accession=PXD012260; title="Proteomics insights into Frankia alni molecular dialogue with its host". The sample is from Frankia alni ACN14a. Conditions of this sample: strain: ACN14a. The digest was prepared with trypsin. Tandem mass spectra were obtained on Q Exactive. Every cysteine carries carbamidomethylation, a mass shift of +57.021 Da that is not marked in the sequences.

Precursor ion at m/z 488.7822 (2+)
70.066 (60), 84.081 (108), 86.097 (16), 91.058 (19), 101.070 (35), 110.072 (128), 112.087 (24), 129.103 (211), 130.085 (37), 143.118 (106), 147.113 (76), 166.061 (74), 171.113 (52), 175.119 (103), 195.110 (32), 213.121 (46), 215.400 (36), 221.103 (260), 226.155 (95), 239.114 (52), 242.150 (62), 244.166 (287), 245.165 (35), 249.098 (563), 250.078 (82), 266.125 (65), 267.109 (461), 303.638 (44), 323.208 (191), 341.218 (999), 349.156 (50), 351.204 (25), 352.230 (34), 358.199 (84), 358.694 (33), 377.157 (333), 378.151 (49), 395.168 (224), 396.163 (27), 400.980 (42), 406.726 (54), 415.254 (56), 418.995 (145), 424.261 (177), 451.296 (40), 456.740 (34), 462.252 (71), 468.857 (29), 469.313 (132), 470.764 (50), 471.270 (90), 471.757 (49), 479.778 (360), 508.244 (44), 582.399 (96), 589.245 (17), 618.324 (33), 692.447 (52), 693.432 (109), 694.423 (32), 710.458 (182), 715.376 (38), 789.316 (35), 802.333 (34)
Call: EHQLKPPK - 99%
Theoretical neutral mass: 975.5502 Da; Matched intensity: 72%; Bonds covered: 7 of 7; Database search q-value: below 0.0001; Source protein: Proteasome-associated ATPase (arc, Q0RLU1); Protein's organism: Frankia alni; Observed mass: 975.550 Da
Ion assignments:
immonium P	70.07
immonium K-NH3	84.08
immonium L/I	86.10
immonium Q	101.07
immonium H	110.07
y1-H2O+	129.10
y1-NH3+	130.09
y1+	147.11
y2-H2O+	226.16
a2+	239.11
int QL	242.15
y2+	244.17
b2-H2O+	249.10
int HQ	266.13
b2+	267.11
y3-H2O+	323.21
y3+	341.22
b6-H2O++	358.20
b6-NH3++	358.69
b3-H2O+	377.16
b3+	395.17
b7-H2O++	406.73
y7++	424.26
y4+	469.31
prec-H2O++	479.78
y5+	582.40
y6-NH3+	693.43
y6+	710.46